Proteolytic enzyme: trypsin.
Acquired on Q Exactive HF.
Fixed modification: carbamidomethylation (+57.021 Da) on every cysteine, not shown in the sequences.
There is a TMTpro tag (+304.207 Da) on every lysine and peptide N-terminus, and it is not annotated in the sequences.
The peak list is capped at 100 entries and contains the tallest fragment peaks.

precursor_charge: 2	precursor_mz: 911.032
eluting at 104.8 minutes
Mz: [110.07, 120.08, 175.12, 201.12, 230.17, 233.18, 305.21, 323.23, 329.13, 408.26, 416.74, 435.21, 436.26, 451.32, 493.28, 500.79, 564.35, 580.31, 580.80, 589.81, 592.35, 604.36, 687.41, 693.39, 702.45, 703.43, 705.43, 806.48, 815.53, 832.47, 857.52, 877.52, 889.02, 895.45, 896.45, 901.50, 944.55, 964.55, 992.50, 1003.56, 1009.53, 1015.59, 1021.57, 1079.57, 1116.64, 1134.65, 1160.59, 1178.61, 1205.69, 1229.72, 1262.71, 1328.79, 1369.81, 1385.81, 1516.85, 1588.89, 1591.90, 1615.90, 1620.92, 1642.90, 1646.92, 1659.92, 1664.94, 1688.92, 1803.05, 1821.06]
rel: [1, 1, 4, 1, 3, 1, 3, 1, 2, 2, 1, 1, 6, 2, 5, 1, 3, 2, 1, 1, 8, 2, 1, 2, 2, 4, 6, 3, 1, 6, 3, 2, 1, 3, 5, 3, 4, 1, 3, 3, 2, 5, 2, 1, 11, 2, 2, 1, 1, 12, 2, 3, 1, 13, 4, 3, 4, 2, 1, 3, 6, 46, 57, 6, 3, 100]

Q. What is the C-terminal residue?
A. Arginine [R].

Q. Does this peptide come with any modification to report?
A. None to report.

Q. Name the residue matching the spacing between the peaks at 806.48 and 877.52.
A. The step is 71.04; alanine (A) has residue mass 71.04 and matches it.

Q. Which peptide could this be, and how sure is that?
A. MGVITASGLAGLLSAR [firm]

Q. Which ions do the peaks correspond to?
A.
  1821.06 p
  1385.81 y15
  1229.72 y13
  1116.64 y12
  592.35 b3
  436.26 b1
  705.43 b4
  493.28 b2
  1015.59 y11
  944.55 y10
  175.12 y1
  305.21 tag ion
  806.48 b5
  564.35 a3
  1003.56 b8-H2O
  1328.79 y14
  857.52 y9
  1021.57 b8
  408.26 a1
  1134.65 b9
  877.52 b6
  1262.71 b11
  687.41 y7
  1205.69 b10
  964.55 b7